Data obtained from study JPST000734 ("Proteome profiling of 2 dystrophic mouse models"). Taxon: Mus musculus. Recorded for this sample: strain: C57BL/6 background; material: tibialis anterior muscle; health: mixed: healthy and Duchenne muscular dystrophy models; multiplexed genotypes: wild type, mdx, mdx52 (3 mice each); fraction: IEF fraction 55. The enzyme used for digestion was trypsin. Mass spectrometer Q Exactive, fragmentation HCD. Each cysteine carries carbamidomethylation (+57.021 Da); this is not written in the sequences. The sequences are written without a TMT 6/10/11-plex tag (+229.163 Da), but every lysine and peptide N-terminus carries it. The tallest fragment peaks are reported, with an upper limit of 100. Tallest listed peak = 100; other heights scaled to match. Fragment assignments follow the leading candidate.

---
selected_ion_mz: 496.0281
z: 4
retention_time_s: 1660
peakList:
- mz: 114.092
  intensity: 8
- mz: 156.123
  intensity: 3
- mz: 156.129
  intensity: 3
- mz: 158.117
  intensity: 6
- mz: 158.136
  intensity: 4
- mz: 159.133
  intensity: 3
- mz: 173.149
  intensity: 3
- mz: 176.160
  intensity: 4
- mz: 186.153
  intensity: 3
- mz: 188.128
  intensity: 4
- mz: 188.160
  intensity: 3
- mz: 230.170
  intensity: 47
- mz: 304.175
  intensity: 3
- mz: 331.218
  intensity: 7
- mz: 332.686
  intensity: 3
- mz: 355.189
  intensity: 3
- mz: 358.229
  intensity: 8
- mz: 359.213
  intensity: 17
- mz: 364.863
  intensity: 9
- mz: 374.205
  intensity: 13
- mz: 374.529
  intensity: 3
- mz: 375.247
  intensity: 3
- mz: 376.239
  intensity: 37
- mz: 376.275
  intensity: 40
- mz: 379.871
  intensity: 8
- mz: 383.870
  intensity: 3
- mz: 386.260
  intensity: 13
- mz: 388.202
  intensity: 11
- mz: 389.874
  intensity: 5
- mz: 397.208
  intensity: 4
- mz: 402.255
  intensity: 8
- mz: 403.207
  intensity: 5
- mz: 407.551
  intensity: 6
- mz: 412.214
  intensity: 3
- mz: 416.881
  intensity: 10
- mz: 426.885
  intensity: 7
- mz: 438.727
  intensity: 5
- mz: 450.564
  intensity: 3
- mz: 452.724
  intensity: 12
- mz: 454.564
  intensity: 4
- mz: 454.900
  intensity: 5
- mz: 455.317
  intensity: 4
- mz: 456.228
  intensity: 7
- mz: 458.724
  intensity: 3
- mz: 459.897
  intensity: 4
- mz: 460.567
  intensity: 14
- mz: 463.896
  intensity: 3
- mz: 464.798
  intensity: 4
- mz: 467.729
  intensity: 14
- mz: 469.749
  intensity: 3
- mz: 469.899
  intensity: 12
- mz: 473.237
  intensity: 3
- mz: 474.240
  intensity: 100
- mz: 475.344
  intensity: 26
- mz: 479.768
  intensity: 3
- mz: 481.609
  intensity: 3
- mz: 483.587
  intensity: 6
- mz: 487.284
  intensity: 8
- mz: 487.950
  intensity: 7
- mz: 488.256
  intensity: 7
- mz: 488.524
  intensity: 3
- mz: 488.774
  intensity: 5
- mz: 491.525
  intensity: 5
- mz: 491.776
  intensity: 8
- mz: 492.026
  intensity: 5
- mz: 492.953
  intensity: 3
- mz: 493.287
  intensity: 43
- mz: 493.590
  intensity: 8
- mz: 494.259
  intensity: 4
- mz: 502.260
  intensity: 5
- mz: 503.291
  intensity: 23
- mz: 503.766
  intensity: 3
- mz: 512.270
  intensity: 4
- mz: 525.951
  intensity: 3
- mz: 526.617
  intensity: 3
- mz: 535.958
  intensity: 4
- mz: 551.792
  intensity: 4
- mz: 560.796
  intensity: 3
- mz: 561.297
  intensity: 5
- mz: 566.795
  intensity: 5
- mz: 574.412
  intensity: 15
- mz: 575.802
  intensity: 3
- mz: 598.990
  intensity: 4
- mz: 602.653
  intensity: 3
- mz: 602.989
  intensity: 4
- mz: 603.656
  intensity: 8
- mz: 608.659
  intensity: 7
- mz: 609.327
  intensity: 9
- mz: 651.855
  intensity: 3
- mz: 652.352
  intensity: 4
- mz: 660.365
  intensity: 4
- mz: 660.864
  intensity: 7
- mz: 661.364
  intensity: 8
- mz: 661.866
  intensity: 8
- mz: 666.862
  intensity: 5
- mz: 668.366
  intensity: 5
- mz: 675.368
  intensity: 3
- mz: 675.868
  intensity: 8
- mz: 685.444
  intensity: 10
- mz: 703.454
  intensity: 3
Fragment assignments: nothing assigned
Interpretation: unidentified